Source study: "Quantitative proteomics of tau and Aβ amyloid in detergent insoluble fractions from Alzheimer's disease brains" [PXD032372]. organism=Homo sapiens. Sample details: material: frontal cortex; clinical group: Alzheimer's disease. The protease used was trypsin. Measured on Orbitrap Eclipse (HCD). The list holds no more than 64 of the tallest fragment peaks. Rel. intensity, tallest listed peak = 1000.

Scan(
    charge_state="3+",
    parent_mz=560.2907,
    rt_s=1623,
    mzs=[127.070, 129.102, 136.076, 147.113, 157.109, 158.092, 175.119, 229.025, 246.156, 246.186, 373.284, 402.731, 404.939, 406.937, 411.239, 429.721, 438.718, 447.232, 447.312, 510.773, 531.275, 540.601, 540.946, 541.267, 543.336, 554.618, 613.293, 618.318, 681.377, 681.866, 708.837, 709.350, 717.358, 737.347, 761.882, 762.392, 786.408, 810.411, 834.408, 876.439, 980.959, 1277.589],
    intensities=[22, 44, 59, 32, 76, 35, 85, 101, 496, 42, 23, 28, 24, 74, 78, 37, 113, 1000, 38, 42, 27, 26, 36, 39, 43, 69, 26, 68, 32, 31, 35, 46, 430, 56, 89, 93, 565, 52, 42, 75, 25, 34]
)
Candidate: RPPRPSSDPAGSLDAR, probable, 90%
Molecular formula: C69H115N25O24; Precursor mass error: -2.6 ppm; Matched intensity: 70%; Bond coverage: 5 of 15; Source protein: Microtubule-associated serine/threonine-protein kinase 1 (MAST1, Q9Y2H9); Position in protein: 821-836; Taxon: Homo sapiens; Precursor neutral mass: 1677.850 Da
Peak labels: 157.109 is y1-H2O, 158.092 is y1-NH3, 175.119 is y1, 246.156 is y2, 438.718 is b8-NH3++, 447.232 is b8++, 531.275 is b10++, 554.618 is precursor-NH3+++, 618.318 is y6, 717.358 is b14++, 761.882 is y15++, 786.408 is y8